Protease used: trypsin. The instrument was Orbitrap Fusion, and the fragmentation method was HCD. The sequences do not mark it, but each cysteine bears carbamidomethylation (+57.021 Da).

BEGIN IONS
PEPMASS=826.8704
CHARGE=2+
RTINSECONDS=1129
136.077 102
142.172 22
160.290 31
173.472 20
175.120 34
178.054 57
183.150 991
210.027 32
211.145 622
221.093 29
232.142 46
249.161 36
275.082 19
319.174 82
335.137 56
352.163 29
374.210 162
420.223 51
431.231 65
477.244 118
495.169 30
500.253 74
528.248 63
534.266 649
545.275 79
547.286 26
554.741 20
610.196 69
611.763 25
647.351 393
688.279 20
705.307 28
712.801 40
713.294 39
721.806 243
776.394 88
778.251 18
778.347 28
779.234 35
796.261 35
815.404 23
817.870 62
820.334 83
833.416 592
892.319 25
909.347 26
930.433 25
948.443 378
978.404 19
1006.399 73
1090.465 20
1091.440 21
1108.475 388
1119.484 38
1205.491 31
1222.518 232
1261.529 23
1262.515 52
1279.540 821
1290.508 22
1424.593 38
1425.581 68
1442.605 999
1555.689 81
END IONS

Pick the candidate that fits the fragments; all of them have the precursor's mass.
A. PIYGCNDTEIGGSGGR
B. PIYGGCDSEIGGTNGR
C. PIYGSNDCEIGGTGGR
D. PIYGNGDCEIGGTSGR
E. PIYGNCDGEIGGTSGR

Answer E: PIYGNCDGEIGGTSGR.

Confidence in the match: high
Peaks accounted for: 1442.61: y14, 183.15: a2, 1279.54: y13, 534.27: y6, 211.15: b2, 833.42: y9, 647.35: y7, 1108.48: y11, 948.44: y10, 721.81: y14²⁺, 1222.52: y12, 374.21: b3, 477.24: y5, 136.08: immonium Y, 776.39: y8, 820.33: b7, 319.17: y3, 1555.69: y15, 545.28: b5, 1006.40: b9, 1425.58: y14-NH3, 431.23: b4, 528.25: b5-NH3, 817.87: precursor-H2O²⁺, 335.14: internal-YGN, 1262.52: y13-NH3, 420.22: y4, 232.14: y2, 712.80: y14-H2O²⁺, 713.29: y14-NH3²⁺, 1424.59: y14-H2O, 1119.48: b10, 175.12: y1, 1205.49: y12-NH3, 495.17: internal-YGNC, 221.09: internal-YG, 705.31: b6, 778.35: y15²⁺, 930.43: y10-H2O, 611.76: y12²⁺, 815.40: y9-H2O, 1261.53: y13-H2O, 1091.44: y11-NH3, 1090.47: y11-H2O, 688.28: b6-NH3, 554.74: y11²⁺, 978.40: a9, 275.08: internal-NC